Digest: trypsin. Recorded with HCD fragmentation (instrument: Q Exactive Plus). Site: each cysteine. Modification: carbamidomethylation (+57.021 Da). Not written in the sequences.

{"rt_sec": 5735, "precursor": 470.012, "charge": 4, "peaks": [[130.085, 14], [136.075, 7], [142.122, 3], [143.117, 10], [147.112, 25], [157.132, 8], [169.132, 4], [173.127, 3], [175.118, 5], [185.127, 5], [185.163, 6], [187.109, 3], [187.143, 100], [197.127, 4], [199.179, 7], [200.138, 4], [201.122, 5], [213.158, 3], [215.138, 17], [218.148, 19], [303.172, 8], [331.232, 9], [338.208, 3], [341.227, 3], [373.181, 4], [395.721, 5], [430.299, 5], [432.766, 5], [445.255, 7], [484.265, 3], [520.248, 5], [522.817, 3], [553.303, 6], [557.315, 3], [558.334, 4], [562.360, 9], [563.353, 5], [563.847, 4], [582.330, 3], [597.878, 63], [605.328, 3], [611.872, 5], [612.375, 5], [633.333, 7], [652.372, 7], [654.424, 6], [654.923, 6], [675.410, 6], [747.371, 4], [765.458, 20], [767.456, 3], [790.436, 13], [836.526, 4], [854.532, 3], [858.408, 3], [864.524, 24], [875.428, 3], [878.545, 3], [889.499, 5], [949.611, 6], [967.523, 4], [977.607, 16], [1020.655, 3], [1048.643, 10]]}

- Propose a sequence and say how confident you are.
  SERFINQLVDATRSLK
Confidence: 0.99

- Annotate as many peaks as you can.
  147.112 (y1); 130.085 (y1-NH3); 790.436 (y7); 445.255 (y8++); 633.333 (b5); 675.410 (y6); 520.248 (b4); 395.721 (y7++); 889.499 (y8); 747.371 (b6); 373.181 (b3); 557.315 (y10-NH3++); 338.208 (y6++); 875.428 (b7); 858.408 (b7-NH3)

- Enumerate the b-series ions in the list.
  b3, b4, b5, b6 and b7.

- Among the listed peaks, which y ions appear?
  y1, y6, y7 and y8.